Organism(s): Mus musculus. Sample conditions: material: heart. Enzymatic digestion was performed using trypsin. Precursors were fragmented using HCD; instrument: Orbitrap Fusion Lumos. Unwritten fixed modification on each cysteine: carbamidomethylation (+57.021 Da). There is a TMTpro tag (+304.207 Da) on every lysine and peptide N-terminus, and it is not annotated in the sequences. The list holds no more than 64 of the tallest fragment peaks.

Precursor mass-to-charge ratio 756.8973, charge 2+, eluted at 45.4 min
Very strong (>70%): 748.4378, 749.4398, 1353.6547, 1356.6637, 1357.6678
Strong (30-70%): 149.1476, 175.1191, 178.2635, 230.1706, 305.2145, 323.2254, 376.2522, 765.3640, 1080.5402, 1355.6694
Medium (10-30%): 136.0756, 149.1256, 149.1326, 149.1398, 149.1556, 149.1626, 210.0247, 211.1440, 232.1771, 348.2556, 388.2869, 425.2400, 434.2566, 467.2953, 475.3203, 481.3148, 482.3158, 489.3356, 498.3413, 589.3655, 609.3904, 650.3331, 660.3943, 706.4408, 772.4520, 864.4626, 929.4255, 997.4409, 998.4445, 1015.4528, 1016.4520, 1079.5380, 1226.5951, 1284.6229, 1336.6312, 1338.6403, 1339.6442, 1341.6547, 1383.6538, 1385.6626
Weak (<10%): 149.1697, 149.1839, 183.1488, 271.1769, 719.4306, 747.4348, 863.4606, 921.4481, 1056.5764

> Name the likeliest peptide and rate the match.
  ESEDYSPLIR 99%

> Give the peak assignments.
136.0756 = imm(Y), 175.1191 = y1, 271.1769 = y2-NH3, 305.2145 = whole tag, 434.2566 = b1, 481.3148 = y4-NH3, 498.3413 = y4, 650.3331 = b3, 748.4378 = y6, 765.3640 = b4, 863.4606 = y7, 997.4409 = b6-H2O, 1015.4528 = b6, 1016.4520 = b6 M+1, 1079.5380 = y9

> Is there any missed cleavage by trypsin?
No missed cleavages.

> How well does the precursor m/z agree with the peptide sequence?
The error is +0.5 ppm relative to the theoretical m/z of 756.8969.